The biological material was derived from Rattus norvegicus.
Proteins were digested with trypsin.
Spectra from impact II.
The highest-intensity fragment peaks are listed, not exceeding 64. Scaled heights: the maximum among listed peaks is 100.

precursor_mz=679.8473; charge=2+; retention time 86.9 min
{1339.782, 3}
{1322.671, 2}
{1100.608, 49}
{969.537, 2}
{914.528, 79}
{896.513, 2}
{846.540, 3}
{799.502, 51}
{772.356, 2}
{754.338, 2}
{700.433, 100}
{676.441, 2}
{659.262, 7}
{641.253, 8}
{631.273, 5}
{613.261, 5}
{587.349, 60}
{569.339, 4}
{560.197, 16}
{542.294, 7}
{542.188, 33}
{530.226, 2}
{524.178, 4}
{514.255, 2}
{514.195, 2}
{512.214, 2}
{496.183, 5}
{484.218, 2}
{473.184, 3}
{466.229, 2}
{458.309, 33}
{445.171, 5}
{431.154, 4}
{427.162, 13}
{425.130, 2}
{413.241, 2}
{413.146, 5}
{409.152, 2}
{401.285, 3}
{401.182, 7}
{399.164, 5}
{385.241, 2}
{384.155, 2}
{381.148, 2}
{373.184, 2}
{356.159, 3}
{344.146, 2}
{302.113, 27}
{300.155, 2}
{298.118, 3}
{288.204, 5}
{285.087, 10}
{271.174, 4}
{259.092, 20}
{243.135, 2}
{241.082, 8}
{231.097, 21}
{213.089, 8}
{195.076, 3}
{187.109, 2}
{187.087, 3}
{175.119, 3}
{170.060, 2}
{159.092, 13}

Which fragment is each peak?
y1 +R 175.119 | y2 +I 288.204 | y3 +L 401.285 | y4 +G 458.309 | y5 +E 587.349 | y6 +I 700.433 | y7 +V 799.502 | y8 +D 914.528 | y9 +W 1100.608 | b2 +EE 259.092 | b3 +W 445.171 | b4 +D 560.197 | b5 +V 659.262 | b6 +I 772.356 | y2-NH3 271.174 | y5-H2O 569.339 | y8-H2O 896.513 | y9-NH3++ 542.294 | b2-H2O 241.082 | b3-H2O 427.162 | b4-H2O 542.188 | b5-H2O 641.253 | b6-H2O 754.338 | a2 231.097 | a5 631.273 | internal IE 243.135 | internal IEG 300.155 | internal WD 302.113 | internal WDV 401.182 | internal EWD-H2O 413.146 | internal IEGL 413.241 | internal EWD 431.154 | internal EWDV 530.226 | imm(W) 159.092

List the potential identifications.
EEWDVIEGLIR
Probability correct: 0.99